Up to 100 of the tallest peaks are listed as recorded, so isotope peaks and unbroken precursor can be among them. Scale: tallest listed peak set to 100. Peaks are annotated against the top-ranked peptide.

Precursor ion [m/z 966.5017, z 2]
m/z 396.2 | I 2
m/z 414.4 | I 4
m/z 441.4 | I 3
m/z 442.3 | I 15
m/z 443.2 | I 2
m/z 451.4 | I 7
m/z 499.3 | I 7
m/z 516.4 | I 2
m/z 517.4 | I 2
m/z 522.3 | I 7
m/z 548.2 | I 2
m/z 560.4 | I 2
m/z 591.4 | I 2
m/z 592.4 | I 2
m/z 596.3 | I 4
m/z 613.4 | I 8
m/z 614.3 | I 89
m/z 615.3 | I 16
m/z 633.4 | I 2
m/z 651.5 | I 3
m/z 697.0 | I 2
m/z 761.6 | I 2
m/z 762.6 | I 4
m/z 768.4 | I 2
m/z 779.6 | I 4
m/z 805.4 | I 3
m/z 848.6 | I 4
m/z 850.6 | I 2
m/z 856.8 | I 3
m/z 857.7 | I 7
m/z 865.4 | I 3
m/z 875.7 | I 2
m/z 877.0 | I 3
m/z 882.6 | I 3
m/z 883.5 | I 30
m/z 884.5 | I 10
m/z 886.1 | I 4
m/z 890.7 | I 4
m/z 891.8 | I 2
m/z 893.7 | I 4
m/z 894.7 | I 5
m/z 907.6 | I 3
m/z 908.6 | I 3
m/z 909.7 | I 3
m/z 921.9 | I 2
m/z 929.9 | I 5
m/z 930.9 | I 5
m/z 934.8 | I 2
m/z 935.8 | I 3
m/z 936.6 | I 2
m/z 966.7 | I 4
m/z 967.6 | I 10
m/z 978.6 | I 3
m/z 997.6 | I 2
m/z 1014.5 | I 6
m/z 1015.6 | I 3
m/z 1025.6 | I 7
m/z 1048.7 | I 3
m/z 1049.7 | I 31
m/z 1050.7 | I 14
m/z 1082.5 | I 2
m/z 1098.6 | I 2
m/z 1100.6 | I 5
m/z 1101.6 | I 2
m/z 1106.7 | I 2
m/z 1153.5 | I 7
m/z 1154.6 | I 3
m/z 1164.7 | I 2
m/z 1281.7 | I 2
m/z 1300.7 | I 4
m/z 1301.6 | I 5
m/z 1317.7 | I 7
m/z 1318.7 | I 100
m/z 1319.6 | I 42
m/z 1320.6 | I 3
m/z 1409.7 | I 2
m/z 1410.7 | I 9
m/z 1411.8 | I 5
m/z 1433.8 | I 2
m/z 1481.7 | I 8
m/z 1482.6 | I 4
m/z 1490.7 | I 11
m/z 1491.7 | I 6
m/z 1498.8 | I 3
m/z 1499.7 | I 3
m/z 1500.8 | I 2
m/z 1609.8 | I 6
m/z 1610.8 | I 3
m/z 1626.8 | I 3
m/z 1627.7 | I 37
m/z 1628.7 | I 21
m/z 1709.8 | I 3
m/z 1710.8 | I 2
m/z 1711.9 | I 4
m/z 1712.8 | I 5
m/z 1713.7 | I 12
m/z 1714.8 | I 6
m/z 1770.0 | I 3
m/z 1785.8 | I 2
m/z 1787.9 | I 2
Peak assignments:
* 451.4 = y1
* 522.3 = y2
* 651.5 = y3
* 779.6 = y4
* 907.6 = y5
* 978.6 = y6
* 1049.7 = y7
* 1318.7 = y10
* 1490.7 = y12
* 442.3 = b1
* 499.3 = b2
* 614.3 = b3
* 768.4 = b5
* 883.5 = b6
* 1025.6 = b8
* 1281.7 = b10
* 1410.7 = b11
* 1481.7 = b12
* 633.4 = y3-H2O
* 1300.7 = y10-H2O
* 1301.6 = y10-NH3
* 596.3 = b3-H2O
* 865.4 = b6-H2O
* 414.4 = a1
* 443.2 = b1 M+1
* 615.3 = b3 M+1
* 884.5 = b6 M+1
* 1050.7 = y7 M+1
* 1319.6 = y10 M+1
* 1411.8 = b11 M+1
* 1482.6 = b12 M+1
* 1491.7 = y12 M+1
Interpretation: (itraq8)-HGDPGDAAQQEAK(itraq8)
Est. probability: 0.99
Molecular formula: C67[13C]14H130N24[15N]2O28; Monoisotopic mass: 1930.9958 Da; Share of listed intensity explained: 61%; Cleavages seen: 11 of 12; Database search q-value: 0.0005; Observed mass: 1930.989 Da; Order not shown by the fragments: P4-G5

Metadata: The biological material was derived from Rattus rattus. Conditions of this sample: material: INS-1E insulinoma cells; strain: INS-1E. Proteins were proteolysed with trypsin. Instrument = LTQ Orbitrap Velos; fragmentation = CID. Fragment masses are of low resolution, good to about 0.5 m/z.